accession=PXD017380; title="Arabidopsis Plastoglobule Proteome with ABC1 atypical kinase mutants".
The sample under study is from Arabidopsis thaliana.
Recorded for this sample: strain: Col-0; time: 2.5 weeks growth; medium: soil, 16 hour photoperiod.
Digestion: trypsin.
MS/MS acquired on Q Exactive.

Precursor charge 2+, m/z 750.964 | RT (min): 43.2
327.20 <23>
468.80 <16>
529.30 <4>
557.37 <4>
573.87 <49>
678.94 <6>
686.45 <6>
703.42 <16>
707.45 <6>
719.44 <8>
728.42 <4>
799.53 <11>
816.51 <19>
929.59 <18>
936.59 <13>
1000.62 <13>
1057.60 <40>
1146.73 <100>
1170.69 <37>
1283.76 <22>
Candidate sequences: {"SGPLPLHLLEILAK": "very high, 99%"}
Modifications: none; Chemical formula: C71H121N17O18; Bond coverage: 8 of 13; Order taken from the database: P3-L4, P5-L6, L9-E10, L12-K14
Identified fragments: 686.45 is y6; 799.53 is y7; 936.59 is y8; 468.80 is y8++; 1146.73 is y10; 573.87 is y10++; 678.94 is y12++; 707.45 is y13++; 1057.60 is b10; 1170.69 is b11; 703.42 is int PLHLLE